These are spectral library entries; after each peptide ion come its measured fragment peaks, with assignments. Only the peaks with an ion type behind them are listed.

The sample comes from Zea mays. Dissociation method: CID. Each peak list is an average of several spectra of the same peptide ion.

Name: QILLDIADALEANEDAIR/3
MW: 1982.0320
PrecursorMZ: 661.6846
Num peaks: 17
288.196 10 y2
474.256 14 y4
566.318 20 b5-NH3
583.336 34 b5
603.300 22 y5
696.421 29 b6
717.346 49 y6
771.352 12 y7-NH3
788.381 78 y7
865.459 8 b8-NH3
882.480 45 b8
899.406 3 y8-H2O
900.398 22 y8-NH3
917.420 100 y8
953.516 21 b9
1013.496 5 y9-NH3
1030.497 22 y9
Confidence: 99%

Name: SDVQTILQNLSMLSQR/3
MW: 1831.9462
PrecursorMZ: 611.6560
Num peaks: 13
242.146 11 internal LQ
390.203 23 y3
503.286 45 y4
626.305 29 b6-H2O
634.327 53 y5
644.318 16 b6
721.357 100 y6
757.403 15 b7
885.463 9 b8
931.451 12 y8-NH3
948.484 26 y8
999.496 19 b9
1189.627 8 y10
Confidence: 99%